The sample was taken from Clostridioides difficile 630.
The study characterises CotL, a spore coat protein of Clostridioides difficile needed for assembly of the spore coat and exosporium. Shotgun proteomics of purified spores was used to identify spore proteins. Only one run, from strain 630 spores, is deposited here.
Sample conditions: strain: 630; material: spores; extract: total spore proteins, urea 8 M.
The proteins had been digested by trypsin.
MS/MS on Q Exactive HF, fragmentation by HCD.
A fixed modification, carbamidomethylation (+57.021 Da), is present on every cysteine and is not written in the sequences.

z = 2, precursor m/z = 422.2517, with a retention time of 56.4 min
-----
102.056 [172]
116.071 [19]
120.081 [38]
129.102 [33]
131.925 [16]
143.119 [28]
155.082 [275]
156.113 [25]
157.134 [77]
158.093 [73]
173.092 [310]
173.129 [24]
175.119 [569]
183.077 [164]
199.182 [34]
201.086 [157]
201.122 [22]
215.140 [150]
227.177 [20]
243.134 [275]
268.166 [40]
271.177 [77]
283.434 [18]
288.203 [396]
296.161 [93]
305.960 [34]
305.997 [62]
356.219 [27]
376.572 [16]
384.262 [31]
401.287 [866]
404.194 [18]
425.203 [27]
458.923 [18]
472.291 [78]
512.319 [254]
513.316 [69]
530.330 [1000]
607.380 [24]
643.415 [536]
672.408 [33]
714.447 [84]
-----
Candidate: EALELLR
Estimated confidence: uncertain
Other candidates: EAIEILR (uncertain)
These differ only by I and L, which have the same mass.
Measured neutral mass: 842.489 Da
Fragment matches, assuming the first:
  102.056 a1
  158.093 y1-NH3
  173.092 a2
  175.119 y1
  183.077 b2-H2O
  199.182 int LL-CO
  201.086 b2
  215.140 int LE-CO
  227.177 int LL
  243.134 int LE
  271.177 y2-NH3
  288.203 y2
  296.161 b3-H2O
  356.219 int LEL
  384.262 y3-NH3
  401.287 y3
  425.203 b4-H2O
  512.319 y4-H2O
  530.330 y4
  643.415 y5
  714.447 y6